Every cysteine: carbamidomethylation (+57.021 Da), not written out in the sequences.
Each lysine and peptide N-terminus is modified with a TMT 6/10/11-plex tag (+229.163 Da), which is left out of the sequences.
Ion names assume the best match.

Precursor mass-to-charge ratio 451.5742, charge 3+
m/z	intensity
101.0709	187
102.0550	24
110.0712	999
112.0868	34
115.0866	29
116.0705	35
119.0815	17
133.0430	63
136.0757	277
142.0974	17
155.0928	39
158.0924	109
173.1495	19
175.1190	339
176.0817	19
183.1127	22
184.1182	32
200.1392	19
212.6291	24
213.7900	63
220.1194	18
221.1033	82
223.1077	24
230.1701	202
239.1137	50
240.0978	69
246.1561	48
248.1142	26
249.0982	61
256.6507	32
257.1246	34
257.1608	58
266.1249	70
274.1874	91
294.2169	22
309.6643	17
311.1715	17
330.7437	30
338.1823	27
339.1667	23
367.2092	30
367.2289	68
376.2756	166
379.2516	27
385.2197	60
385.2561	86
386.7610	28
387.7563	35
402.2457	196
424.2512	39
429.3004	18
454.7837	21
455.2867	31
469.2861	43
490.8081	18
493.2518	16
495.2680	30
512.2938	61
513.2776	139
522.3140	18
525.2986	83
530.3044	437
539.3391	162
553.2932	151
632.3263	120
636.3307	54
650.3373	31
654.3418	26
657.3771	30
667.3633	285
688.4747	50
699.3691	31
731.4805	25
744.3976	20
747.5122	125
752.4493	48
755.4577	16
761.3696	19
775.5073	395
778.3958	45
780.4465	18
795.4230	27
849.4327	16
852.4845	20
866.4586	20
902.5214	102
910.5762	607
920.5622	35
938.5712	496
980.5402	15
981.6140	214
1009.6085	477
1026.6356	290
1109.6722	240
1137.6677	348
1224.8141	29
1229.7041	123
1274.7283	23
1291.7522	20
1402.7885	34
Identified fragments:
y1	376.2756
y2	539.3391
y3	699.3691
b1	367.2289
b1++	184.1182
b2	424.2512
b2++	212.6291
b3	553.2932
b4	654.3418
y2-NH3	522.3140
b4-H2O	636.3307
a3	525.2986
immonium E	102.0550
immonium H	110.0712
immonium C(cam)	133.0430
immonium Y	136.0757
cleaved tag	230.1701
Top hit: HGETCYK, secure
Error: +3.5 ppm | Intensity explained: 25% | Protein match: Lymphocyte antigen 75 (LY75, O60449) | Position in protein: 510-516 | Order not fixed by the main ion series: none

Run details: The analysed material came from Homo sapiens. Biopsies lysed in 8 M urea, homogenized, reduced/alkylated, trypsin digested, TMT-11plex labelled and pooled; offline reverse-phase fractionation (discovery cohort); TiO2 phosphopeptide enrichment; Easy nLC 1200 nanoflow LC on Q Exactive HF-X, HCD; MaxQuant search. The sample: material: esophageal biopsy; multiplexed: Barrett's esophagus, paired adjacent normal and non-Barrett's control biopsies. Proteolytic enzyme: trypsin. The mass spectrometer used for acquisition was Q Exactive HF-X. The peak lists were processed by MaxQuant, which moves fragments of known charge to their 1+ m/z.